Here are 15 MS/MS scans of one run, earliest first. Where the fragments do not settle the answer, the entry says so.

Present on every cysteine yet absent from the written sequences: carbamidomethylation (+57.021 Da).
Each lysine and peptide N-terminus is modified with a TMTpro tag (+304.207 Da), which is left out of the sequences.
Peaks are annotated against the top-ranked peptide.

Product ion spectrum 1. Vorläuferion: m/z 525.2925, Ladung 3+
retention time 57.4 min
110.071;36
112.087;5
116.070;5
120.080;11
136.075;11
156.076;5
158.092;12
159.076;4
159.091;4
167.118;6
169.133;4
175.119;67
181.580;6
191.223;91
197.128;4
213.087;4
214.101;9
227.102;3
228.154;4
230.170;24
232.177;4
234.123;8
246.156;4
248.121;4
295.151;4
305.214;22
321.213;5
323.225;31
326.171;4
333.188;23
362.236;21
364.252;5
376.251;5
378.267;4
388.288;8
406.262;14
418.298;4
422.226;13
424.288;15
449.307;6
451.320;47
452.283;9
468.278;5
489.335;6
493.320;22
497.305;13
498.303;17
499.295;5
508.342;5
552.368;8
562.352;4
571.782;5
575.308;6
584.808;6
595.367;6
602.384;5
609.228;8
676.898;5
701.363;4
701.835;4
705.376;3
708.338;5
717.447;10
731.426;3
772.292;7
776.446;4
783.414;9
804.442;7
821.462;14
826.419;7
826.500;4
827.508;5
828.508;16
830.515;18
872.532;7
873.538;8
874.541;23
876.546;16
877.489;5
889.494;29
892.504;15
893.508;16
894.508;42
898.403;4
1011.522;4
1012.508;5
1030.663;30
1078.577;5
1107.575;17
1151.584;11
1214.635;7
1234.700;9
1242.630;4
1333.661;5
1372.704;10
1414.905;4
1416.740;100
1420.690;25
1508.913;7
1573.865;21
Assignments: 110.07 (H immonium), 112.09 (R-NH3 immonium), 158.09 (y1-NH3), 175.12 (y1), 295.15 (y2-NH3), 305.21 (intact tag), 378.27 (a1), 406.26 (b1), 422.23 (y7^2), 584.81 (y10^2), 595.37 (y5), 602.38 (b3), 731.43 (b4), 826.42 (y7-NH3), 1078.58 (b7), 1151.58 (y10-NH3), 1573.87 (precursor)
Peptide call: TPVEPEVAIHR with a sodium ion in place of a proton (+21.982 Da) (unlocalised)
Estimated probability: 90%
From protein: Small ribosomal subunit protein uS10 (Rps20, P60867)

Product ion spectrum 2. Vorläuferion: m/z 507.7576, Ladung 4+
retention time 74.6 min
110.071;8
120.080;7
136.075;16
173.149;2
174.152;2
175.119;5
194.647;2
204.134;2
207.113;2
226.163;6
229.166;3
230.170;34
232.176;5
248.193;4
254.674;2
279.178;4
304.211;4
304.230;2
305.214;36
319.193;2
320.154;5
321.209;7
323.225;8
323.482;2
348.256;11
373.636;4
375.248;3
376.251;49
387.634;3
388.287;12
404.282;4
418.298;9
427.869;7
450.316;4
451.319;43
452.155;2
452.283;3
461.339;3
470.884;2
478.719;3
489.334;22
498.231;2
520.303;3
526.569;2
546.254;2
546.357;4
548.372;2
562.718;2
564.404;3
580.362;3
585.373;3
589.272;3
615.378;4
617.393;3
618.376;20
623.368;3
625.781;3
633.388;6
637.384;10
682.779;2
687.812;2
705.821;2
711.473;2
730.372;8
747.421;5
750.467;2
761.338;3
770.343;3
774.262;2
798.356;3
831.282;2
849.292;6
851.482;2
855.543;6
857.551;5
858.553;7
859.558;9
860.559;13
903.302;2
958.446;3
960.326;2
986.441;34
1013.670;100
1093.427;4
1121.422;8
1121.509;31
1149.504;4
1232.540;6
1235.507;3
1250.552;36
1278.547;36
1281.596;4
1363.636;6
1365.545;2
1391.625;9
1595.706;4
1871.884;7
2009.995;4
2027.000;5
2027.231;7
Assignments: no ion series assigned
Peptide call: unassigned

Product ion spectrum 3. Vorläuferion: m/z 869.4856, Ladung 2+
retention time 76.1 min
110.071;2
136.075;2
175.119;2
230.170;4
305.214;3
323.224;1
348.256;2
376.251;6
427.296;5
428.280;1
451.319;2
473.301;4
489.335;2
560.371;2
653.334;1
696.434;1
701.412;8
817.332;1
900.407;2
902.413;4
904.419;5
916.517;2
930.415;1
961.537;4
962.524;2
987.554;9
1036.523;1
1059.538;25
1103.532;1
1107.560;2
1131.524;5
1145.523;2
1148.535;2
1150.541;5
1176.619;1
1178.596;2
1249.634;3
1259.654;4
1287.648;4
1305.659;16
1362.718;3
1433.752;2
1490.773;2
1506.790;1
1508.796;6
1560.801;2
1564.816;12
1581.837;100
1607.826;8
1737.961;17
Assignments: 136.08 (Y immonium), 305.21 (intact tag), 348.26 (a1), 376.25 (b1), 451.32 (y1), 489.34 (b2), 560.37 (b3), 1036.52 (y6), 1059.54 (b8), 1107.56 (y7), 1178.60 (y8), 1249.63 (y9), 1259.65 (a10), 1287.65 (b10), 1362.72 (y10), 1737.96 (precursor)
Peptide call: ALAAAGYDVEK, carrying a sodium ion in place of a proton (+21.982 Da) at an undetermined site
Estimated probability: 90%

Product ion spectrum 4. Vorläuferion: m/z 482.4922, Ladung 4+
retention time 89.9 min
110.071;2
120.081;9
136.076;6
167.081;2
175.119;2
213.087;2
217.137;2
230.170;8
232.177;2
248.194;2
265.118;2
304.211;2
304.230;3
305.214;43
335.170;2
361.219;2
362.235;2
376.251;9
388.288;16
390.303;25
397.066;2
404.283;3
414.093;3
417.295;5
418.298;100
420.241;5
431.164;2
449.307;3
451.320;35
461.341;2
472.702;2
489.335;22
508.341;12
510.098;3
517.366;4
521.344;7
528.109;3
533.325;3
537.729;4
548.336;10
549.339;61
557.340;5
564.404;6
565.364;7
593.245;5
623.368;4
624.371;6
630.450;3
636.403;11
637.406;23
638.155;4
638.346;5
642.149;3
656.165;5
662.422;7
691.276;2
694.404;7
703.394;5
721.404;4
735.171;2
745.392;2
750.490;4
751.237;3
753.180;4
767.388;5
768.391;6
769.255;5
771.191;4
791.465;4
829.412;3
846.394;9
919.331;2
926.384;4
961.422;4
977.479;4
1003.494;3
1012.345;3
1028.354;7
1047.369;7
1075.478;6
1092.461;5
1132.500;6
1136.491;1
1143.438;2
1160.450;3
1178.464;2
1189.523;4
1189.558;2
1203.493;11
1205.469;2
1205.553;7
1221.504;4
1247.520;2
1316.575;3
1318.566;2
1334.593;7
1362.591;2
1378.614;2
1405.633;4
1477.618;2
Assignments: 305.21 (intact tag), 390.30 (a1), 418.30 (b1), 451.32 (y1), 521.34 (a2), 548.34 (y2-NH3), 549.34 (b2), 565.36 (y2), 662.42 (b3), 694.40 (y3), 791.47 (b4), 1075.48 (b6), 1132.50 (b7), 1136.49 (y7), 1247.52 (y8-H2O), 1334.59 (a9), 1362.59 (b9), 1378.61 (y9)
Peptide call: LMIEMDGTENK and a calcium ion in place of two protons (+37.947 Da), position not fixed by the fragments
Estimated probability: 90%

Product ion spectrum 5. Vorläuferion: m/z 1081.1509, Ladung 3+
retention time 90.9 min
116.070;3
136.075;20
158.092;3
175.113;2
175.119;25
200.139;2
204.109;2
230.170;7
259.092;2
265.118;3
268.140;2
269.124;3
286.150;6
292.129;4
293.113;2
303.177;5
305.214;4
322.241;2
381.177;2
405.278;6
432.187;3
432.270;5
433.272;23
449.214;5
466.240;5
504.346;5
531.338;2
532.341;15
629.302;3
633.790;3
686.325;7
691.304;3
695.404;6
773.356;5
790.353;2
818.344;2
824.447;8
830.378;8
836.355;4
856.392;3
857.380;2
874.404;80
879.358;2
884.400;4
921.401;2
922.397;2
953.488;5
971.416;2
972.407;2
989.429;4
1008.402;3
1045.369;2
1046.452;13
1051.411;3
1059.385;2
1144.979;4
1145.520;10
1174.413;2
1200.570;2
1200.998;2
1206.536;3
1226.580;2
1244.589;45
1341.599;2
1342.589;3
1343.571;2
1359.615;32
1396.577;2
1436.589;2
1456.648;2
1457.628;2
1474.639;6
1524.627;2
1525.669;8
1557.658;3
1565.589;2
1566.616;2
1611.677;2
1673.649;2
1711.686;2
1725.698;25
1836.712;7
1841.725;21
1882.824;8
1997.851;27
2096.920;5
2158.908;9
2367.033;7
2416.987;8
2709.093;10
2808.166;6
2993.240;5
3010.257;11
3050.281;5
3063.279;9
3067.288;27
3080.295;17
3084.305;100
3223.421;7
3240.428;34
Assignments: 136.08 (Y immonium), 158.09 (y1-NH3), 175.12 (y1), 259.09 (int. EE), 265.12 (int. YE-CO), 286.15 (y2-NH3), 292.13 (int. YQ), 293.11 (int. YE), 303.18 (y2), 305.21 (intact tag), 405.28 (a1), 433.27 (b1), 449.21 (y3-NH3), 466.24 (y3), 504.35 (a2), 532.34 (b2), 629.30 (y4), 686.33 (y5), 695.40 (b3), 773.36 (y6), 824.45 (b4), 856.39 (y7-H2O), 857.38 (y7-NH3), 874.40 (y7), 953.49 (b5), 971.42 (y8-H2O), 972.41 (y8-NH3), 989.43 (y8), 1046.45 (y9), 1144.98 (y20^2), 1145.52 (y10), 1226.58 (y11-H2O), 1244.59 (y11), 1341.60 (y12-H2O), 1342.59 (y12-NH3), 1359.62 (y12), 1396.58 (y24-NH3^2), 1457.63 (y13-NH3), 1474.64 (y13), 1525.67 (b10), 1882.82 (b13), 1997.85 (b14), 2096.92 (b15), 3050.28 (b24-NH3)
Peptide call: QVYEEEYGSNLEDDVVGDTSGYYQR + a sodium ion in place of a proton (+21.982 Da) (site open)
Estimated probability: 90%
From protein: Annexin A5 (Anxa5, P48036)

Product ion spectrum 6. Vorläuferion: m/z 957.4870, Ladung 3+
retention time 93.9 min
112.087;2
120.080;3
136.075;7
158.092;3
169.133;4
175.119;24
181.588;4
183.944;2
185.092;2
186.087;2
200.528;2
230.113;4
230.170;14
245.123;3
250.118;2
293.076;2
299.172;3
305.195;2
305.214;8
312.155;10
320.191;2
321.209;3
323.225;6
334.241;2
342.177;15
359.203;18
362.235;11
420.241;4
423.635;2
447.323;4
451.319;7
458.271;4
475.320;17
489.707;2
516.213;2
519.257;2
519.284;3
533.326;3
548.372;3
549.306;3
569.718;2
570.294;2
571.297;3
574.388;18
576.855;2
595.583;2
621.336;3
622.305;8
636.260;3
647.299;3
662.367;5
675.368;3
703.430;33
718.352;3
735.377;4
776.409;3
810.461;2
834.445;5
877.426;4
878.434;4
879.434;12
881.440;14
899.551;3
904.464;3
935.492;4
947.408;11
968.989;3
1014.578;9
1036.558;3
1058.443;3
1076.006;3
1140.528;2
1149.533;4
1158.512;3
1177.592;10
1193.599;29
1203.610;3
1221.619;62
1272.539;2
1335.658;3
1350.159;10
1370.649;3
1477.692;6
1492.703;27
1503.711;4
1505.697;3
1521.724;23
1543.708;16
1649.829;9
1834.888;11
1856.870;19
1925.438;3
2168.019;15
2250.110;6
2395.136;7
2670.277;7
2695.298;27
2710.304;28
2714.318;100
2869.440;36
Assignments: 112.09 (R-NH3 immonium), 136.08 (Y immonium), 158.09 (y1-NH3), 175.12 (y1), 245.12 (y2-NH3), 305.21 (intact tag), 312.16 (int. PVD), 334.24 (a1), 342.18 (y3-NH3), 359.20 (y3), 362.24 (b1), 447.32 (a2), 458.27 (y4), 475.32 (b2), 574.39 (b3), 621.34 (y5), 647.30 (int. PVDVVD(+21.98)), 703.43 (b4), 718.35 (y6-NH3), 735.38 (y6), 834.45 (y7), 899.55 (b6), 935.49 (y8), 1014.58 (b7), 1076.01 (y20-NH3^2), 1140.53 (y21-NH3^2), 1203.61 (y11-H2O), 1221.62 (y11), 1503.71 (y14-H2O), 1521.72 (y14), 1649.83 (b13), 1856.87 (y17), 2168.02 (y20), 2250.11 (b19)
Peptide call: GLVEPVDVVDNADGTQTVNYVPSR with a sodium ion in place of a proton (+21.982 Da) (unlocalised)
Estimated probability: 90%
From protein: Filamin-A (Flna, Q8BTM8)

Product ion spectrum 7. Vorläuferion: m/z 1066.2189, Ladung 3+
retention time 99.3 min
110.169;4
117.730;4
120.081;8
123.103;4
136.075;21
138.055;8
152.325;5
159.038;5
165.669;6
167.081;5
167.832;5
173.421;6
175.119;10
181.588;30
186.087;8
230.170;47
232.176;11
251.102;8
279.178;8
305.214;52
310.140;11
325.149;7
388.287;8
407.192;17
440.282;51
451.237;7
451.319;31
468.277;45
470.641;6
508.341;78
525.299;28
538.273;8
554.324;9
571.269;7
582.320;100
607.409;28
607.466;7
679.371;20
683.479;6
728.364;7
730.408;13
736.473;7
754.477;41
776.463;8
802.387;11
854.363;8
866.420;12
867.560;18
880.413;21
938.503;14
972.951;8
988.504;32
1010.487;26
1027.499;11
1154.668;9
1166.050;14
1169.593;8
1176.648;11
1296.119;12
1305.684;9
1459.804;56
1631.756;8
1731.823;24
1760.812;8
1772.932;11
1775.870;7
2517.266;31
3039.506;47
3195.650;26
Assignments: 120.08 (F immonium), 136.08 (Y immonium), 186.09 (int. GQ), 251.10 (int. YS), 305.21 (intact tag), 310.14 (int. PPD), 407.19 (int. PPPD), 440.28 (a1), 451.32 (y1), 468.28 (b1), 508.34 (y2), 525.30 (b2), 554.32 (a3), 582.32 (b3), 607.41 (y3), 679.37 (b4), 730.41 (y11^2), 754.48 (y4), 867.56 (y5), 988.50 (b7), 1176.65 (y8), 1459.80 (y11), 1772.93 (y14)
Peptide call: YGGPPPDSVYSGQQPSVGTEIFVGK plus a sodium ion in place of a proton (+21.982 Da), site not determined
Estimated probability: 90%
From protein: Heterogeneous nuclear ribonucleoprotein Q (Syncrip, Q7TMK9)

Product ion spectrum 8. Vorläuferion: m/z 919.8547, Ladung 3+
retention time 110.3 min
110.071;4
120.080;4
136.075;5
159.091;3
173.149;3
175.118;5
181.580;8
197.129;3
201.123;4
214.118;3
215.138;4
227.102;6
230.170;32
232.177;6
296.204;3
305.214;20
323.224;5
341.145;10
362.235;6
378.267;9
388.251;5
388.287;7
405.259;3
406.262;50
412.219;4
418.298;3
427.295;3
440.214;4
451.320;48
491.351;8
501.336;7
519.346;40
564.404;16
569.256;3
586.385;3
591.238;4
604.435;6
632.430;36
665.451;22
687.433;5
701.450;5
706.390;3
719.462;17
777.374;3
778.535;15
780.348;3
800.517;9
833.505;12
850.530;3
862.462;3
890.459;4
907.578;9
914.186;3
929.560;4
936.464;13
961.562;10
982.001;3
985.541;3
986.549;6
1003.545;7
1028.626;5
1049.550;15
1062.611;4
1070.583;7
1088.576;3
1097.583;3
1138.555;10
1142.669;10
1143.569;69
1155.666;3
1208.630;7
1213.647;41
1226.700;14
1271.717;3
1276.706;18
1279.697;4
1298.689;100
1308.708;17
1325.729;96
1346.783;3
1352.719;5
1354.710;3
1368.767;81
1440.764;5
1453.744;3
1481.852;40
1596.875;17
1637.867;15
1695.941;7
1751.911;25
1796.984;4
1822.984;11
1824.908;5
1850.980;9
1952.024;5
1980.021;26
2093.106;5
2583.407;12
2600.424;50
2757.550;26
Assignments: 197.13 (int. IT-H2O), 201.12 (int. LS), 214.12 (int. NV), 215.14 (int. IT), 305.21 (intact tag), 378.27 (a1), 406.26 (b1), 451.32 (y1), 491.35 (a2), 501.34 (b2-H2O), 519.35 (b2), 564.40 (y2), 591.24 (int. PE(+21.98)NVE), 604.44 (a3), 632.43 (b3), 665.45 (y3), 701.45 (b4-H2O), 719.46 (b4), 778.54 (y4), 833.51 (b5), 907.58 (y5), 914.19 (precursor-NH3^3), 961.56 (b6), 1062.61 (b7), 1271.72 (y8), 1276.71 (b9), 1368.77 (y9), 1481.85 (y10), 1596.88 (y11), 1637.87 (b12), 1695.94 (y12), 1751.91 (b13), 1796.98 (y13), 1822.98 (a14), 1850.98 (b14), 1952.02 (a15), 1980.02 (b15), 2093.11 (b16), 2757.55 (precursor)
Peptide call: TILSNQTVDIPENVEITLK plus a sodium ion in place of a proton (+21.982 Da), site not determined
Estimated probability: 90%

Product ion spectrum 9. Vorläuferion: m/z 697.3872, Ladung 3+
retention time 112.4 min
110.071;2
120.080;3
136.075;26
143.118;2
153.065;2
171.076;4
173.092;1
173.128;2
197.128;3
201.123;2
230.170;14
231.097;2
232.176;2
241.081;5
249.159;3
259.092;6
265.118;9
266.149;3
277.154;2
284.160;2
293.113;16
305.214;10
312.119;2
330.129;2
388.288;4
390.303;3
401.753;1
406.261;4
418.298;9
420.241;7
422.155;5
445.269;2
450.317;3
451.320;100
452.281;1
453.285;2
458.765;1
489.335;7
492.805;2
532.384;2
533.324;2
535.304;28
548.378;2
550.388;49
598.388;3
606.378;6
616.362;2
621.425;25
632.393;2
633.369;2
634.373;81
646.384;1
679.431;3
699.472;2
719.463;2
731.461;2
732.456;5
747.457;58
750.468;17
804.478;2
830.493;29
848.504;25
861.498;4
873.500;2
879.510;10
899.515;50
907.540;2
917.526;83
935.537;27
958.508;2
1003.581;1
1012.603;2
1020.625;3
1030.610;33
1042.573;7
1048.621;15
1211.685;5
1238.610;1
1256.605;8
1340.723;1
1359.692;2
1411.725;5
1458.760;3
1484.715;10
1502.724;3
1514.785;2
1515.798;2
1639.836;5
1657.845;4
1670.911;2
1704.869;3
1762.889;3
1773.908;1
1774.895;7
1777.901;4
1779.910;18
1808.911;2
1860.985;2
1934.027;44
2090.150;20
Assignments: no ion series assigned
Peptide call: no reliable match

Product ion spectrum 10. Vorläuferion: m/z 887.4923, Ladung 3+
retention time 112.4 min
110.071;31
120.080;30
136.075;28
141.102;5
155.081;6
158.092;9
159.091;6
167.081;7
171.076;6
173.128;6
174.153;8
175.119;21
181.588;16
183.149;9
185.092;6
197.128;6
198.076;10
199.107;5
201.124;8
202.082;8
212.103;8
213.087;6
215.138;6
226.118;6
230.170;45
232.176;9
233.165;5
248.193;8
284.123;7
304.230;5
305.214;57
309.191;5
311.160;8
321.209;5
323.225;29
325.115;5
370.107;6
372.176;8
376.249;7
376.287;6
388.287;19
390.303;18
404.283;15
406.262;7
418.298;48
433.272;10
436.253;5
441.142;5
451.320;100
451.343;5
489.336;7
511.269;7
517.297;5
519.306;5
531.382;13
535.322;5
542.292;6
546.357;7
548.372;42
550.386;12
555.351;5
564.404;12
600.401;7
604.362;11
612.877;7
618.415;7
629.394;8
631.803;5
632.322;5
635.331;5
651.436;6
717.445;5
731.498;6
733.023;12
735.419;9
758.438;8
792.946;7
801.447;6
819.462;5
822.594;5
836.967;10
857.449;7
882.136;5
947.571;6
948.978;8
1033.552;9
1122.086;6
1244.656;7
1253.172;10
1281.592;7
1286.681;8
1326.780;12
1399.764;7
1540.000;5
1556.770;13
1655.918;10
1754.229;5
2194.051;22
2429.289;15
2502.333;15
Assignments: 305.21 (intact tag), 390.30 (a1), 418.30 (b1), 451.32 (y1), 531.38 (b2), 550.39 (y2), 600.40 (b3-H2O), 618.42 (b3), 635.33 (y9-NH3^2), 651.44 (y3), 731.50 (b4), 857.45 (y13^2), 947.57 (b6), 1122.09 (y18^2), 1244.66 (b9-NH3), 1286.68 (y9), 1399.76 (y10)
Peptide call: LISLTDENALAGNEELTVK + a sodium ion in place of a proton (+21.982 Da) (site open)
Estimated probability: 90%
From protein: Endoplasmin (Hsp90b1, P08113)

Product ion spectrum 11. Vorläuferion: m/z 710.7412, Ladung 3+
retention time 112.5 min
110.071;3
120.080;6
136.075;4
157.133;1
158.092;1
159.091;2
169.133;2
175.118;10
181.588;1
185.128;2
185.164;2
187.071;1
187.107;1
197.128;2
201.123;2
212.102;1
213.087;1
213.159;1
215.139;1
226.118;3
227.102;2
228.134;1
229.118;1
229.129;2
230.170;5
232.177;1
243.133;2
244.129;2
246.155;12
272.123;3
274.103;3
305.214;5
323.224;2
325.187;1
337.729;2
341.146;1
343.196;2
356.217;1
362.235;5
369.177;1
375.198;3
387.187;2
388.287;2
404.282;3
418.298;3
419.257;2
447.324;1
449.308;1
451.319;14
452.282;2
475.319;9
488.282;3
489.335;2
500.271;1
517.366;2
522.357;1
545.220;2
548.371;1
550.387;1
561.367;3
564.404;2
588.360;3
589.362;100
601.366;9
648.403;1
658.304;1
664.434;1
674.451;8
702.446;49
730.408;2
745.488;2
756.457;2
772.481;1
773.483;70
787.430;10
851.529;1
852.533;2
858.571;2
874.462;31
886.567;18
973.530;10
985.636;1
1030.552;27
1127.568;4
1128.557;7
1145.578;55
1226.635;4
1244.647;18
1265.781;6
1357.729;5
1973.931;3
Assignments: 157.13 (int. IA-CO), 158.09 (y1-NH3), 175.12 (y1), 185.13 (int. IA), 185.16 (int. LV-CO), 187.07 (int. GE), 187.11 (int. VS), 213.16 (int. LV), 215.14 (int. EL-CO), 226.12 (int. GVS-H2O), 228.13 (int. LN), 229.13 (y2-NH3), 243.13 (int. EL), 244.13 (int. GVS), 246.16 (y2), 272.12 (int. VN(+0.98)G), 274.10 (int. SGE), 305.21 (intact tag), 356.22 (int. ELL), 362.24 (b1), 375.20 (y3), 387.19 (int. SGEL), 447.32 (a2), 475.32 (b2), 488.28 (y4), 561.37 (a3), 589.36 (b3), 601.37 (y5), 674.45 (a4), 702.45 (b4), 730.41 (y6), 745.49 (a5), 756.46 (b5-NH3), 773.48 (b5), 787.43 (y7), 858.57 (a6), 874.46 (y8), 886.57 (b6), 973.53 (y9), 985.64 (b7), 1030.55 (y10), 1127.57 (y11-H2O), 1128.56 (y11-NH3), 1145.58 (y11), 1226.64 (y12-H2O), 1244.65 (y12), 1357.73 (y13)
Peptide call: GLNIALVN(+0.98)GVSGELLEAR
Estimated probability: 99%
From protein: Protein FAM3A (Fam3a, Q9D8T0)

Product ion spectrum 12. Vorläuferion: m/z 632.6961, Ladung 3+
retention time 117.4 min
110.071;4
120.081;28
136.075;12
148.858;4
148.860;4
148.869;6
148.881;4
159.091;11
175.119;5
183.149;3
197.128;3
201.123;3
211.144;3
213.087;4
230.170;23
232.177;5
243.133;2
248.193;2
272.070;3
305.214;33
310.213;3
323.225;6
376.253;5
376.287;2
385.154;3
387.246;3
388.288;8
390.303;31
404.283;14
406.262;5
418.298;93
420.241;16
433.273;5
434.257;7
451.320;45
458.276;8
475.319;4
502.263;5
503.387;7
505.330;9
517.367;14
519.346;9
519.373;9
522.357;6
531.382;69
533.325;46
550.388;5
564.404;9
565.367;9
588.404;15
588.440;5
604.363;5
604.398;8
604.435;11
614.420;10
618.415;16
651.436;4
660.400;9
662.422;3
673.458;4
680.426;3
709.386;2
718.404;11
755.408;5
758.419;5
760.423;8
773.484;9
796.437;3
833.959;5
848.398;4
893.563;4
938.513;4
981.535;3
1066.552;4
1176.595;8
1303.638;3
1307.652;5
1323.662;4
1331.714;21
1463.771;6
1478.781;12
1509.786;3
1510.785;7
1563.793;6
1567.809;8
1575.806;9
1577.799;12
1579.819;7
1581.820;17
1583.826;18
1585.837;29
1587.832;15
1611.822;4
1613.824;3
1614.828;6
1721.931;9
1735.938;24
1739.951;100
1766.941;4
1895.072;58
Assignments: 120.08 (F immonium), 305.21 (intact tag), 390.30 (a1), 418.30 (b1), 451.32 (y1), 550.39 (y2), 565.37 (b2), 651.44 (y3), 662.42 (b3), 893.56 (y5), 1331.71 (y9), 1478.78 (y10)
Peptide call: LFPGFDLETVK, carrying a sodium ion in place of a proton (+21.982 Da) at an undetermined site
Estimated probability: 90%
From protein: Asparagine synthetase [glutamine-hydrolyzing] (Asns, Q61024)

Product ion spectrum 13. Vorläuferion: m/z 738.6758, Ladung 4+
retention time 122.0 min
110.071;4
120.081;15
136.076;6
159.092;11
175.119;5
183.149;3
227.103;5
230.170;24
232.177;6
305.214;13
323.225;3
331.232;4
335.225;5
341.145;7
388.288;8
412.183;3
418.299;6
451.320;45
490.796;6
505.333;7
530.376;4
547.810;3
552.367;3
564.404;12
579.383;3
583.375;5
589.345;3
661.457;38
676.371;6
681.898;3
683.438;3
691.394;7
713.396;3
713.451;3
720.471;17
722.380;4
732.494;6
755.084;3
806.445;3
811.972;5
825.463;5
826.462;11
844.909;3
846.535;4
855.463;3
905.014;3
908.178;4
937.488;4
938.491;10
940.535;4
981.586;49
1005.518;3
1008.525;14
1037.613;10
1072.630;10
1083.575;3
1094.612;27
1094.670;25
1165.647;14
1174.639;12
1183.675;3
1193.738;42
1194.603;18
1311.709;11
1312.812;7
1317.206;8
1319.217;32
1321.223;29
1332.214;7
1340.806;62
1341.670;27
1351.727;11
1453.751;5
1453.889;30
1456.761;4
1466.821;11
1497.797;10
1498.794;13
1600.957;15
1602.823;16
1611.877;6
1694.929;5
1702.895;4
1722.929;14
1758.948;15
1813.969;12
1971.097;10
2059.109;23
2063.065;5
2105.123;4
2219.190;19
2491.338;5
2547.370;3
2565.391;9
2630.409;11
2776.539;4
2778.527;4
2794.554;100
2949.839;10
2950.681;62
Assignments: 120.08 (F immonium), 159.09 (W immonium), 305.21 (intact tag), 331.23 (y3^2), 451.32 (y1), 547.81 (y7^2), 564.40 (y2), 661.46 (y3), 676.37 (y9^2), 732.49 (y4), 806.45 (y11^2), 846.54 (y5), 981.59 (b3), 1094.61 (y7), 1094.67 (b4), 1165.65 (y8), 1193.74 (b5), 1312.81 (a6), 1340.81 (b6), 1351.73 (y9), 1453.89 (b7), 1498.79 (y10), 1600.96 (b8), 1611.88 (y11), 1758.95 (y12), 1971.10 (y14)
Peptide call: KEDLVFIFWAPENAPLK with a sodium ion in place of a proton (+21.982 Da) (unlocalised)
Estimated probability: 90%
From protein: Cofilin-1 (Cfl1, P18760)

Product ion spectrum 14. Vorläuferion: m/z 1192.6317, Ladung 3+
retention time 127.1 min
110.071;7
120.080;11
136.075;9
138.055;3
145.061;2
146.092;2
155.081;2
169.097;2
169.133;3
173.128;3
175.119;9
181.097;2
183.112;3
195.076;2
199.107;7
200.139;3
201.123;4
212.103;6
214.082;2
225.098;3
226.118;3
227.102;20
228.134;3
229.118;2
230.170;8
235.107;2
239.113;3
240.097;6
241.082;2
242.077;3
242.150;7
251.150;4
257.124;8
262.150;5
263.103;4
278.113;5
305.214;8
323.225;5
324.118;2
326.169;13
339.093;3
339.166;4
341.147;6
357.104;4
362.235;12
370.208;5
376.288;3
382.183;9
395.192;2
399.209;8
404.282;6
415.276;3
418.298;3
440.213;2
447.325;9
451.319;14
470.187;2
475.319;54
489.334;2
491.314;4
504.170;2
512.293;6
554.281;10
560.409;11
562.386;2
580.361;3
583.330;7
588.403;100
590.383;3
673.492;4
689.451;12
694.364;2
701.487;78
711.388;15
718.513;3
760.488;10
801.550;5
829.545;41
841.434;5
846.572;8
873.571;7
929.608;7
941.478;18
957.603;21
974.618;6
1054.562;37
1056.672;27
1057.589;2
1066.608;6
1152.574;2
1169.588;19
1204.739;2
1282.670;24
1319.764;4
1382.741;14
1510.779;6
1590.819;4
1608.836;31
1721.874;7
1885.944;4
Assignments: 110.07 (H immonium), 136.08 (Y immonium), 175.12 (y1), 262.15 (y2), 305.21 (intact tag), 382.18 (y3-NH3), 399.21 (y3), 418.30 (b1), 673.49 (a4), 701.49 (b4), 801.55 (a5), 829.55 (b5), 841.43 (y7), 929.61 (a6), 957.60 (b6)
Peptide call: LIIGQQCDTITILAQYNPHIHQLNSHSR at M+1
Estimated probability: 55%
Runners-up: LIGIQQCDTITILAQYNPHIHQLNSHSR at M+1 10%; LIIGQQCDTITILAQ(+0.98)YNPHIHQLNSHSR 10%

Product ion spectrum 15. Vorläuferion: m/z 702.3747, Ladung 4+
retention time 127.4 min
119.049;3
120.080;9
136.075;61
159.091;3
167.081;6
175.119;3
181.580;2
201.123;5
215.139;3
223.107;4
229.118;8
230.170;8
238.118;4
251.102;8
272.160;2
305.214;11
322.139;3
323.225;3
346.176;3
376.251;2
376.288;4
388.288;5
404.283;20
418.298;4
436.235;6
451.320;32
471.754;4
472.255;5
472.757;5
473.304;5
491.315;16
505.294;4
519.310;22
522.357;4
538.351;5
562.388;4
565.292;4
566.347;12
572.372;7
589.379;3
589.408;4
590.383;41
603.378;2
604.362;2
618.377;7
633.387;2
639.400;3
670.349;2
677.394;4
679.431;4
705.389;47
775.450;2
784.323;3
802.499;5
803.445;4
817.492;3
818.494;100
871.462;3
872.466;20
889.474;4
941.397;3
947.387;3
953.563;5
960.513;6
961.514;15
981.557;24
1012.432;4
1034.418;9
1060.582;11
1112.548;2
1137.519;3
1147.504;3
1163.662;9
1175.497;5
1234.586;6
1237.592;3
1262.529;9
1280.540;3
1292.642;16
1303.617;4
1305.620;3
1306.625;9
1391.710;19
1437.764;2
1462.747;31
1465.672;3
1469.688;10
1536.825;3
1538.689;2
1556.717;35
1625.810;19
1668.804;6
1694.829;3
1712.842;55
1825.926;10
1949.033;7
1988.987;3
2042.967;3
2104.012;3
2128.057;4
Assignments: 136.08 (Y immonium), 201.12 (int. LS), 223.11 (int. SY-CO), 229.12 (int. LD), 251.10 (int. SY), 305.21 (intact tag), 322.14 (int. SYA), 376.29 (a1), 404.28 (b1), 451.32 (y1), 473.30 (b2-H2O), 491.32 (b2), 562.39 (a3), 565.29 (y7^2), 566.35 (y2), 572.37 (b3-H2O), 590.38 (b3), 679.43 (y3), 818.49 (b5), 953.56 (a6), 981.56 (b6), 1112.55 (y7-NH3), 1163.66 (b8-H2O), 1292.64 (y8), 1391.71 (y9), 1462.75 (y10), 1625.81 (y11), 1694.83 (y12-H2O), 1712.84 (y12), 1825.93 (y13), 1988.99 (y14), 2104.01 (y15), 2128.06 (b16)
Peptide call: VSVLDYLSYAVYQQGDLDK plus a sodium ion in place of a proton (+21.982 Da), site not determined
Estimated probability: 90%
From protein: Prolyl 4-hydroxylase subunit alpha-1 (P4ha1, Q60715)

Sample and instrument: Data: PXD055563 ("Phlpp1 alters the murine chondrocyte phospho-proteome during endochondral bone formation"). The sample material stems from Mus musculus. Recorded for this sample: material: chondrocytes; extract: total protein (unenriched); fraction: 05. The digesting enzyme was trypsin. Instrument of acquisition: Orbitrap Fusion Lumos.